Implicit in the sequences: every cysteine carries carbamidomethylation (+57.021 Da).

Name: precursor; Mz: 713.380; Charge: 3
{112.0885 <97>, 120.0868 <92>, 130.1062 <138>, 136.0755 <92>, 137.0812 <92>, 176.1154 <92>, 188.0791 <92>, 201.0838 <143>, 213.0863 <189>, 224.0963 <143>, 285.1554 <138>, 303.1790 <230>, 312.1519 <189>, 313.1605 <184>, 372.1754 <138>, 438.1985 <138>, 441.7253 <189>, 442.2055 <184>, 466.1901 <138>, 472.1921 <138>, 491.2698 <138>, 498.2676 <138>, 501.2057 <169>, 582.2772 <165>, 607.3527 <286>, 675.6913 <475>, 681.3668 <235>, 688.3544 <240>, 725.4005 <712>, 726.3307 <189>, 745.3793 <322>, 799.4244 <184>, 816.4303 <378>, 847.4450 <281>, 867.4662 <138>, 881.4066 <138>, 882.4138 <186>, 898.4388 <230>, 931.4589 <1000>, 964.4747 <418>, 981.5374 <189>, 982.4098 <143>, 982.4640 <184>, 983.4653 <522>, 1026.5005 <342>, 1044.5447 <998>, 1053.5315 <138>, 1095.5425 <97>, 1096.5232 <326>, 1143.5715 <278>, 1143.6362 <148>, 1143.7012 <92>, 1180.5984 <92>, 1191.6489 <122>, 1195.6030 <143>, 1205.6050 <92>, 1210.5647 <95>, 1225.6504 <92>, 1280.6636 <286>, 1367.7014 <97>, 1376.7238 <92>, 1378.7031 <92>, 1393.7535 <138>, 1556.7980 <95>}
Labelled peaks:
- immonium R-NH3, 112.0885
- immonium Y, 136.0755
- int. PHH, 372.1754
- b8(2+), 498.2676
- b6, 745.3793
- y7, 816.4303
- y14(2+), 847.4450
- y8, 931.4589
- y9, 1044.5447
- y11, 1280.6636
- y12-NH3, 1376.7238
- y12, 1393.7535
- y13, 1556.7980
Candidate: IPPHHYIHVLDQNTNIAR 0.90
PTMs: none | Chemical formula: C96H148N30O26 | Order taken from the database: I1-H4, Q12-R18

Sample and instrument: The sample was prepared from Cyprinus carpio. Experimental condition: material: skin mucus; treatment: non-exposed control; group: non-exposed control. The protease used was trypsin. Instrument of acquisition: TripleTOF 5600.